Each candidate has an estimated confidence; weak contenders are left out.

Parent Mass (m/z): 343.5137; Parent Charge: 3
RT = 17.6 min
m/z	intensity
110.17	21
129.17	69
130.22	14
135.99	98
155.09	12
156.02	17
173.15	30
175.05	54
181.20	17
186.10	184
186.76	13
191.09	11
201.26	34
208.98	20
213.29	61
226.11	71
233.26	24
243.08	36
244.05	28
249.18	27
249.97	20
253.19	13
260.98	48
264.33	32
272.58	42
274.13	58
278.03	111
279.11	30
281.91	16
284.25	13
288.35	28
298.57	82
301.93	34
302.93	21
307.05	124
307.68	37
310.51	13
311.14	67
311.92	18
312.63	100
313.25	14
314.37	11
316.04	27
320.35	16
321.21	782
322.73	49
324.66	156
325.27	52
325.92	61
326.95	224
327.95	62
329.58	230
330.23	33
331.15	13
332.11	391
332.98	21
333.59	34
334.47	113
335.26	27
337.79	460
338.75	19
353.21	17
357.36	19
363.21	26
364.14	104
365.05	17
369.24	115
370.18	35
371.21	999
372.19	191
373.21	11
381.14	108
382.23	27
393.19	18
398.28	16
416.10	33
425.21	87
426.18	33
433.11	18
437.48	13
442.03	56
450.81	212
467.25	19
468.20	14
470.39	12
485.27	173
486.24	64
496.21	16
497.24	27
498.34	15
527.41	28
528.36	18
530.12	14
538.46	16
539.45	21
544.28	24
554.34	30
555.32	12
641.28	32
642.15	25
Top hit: KDHYNPVR
Estimated probability: 0.99
Next best: none found
Modifications: none
Calculated mass: 1027.5199 Da
Precursor mass error: -0.6 ppm
Backbone bonds with an ion: 6 of 7
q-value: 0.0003
Protein's organism: Thermaerobacillus caldiproteolyticus
Order not fixed by the main ion series: D2-H3
Peaks accounted for:
- y1+, 175.05
- y2+, 274.13
- y3+, 371.21
- y3++, 186.10
- y4+, 485.27
- y5++, 324.66
- y7++, 450.81
- b3+, 381.14
- b4+, 544.28
- b5++, 329.58
- b3-NH3+, 364.14
- b6-H2O++, 369.24
- prec-H2O+++, 337.79
- imm. H, 110.17
- imm. Y, 135.99
- b3-NH3+ isotope, 365.05
- y3+ isotope, 372.19
- b3+ isotope, 382.23
- y4+ isotope, 486.24

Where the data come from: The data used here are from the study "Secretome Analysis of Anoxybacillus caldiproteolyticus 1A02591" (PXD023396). Sample: Thermaerobacillus caldiproteolyticus. Experimental condition: strain: 1A02591; material: culture supernatant (secretome); medium: casein medium (0.3% casein, 0.2% yeast extract, artificial seawater, pH 7.5); time: 12 h growth at 55°C; extract: TCA/acetone precipitated proteins, trypsin digest; genome: JAEILW000000000. The proteins had been digested by trypsin. Fragmentation was carried out by CID, with LTQ Orbitrap Elite as the instrument. Low-resolution MS/MS; allow 0.5 m/z on fragment masses.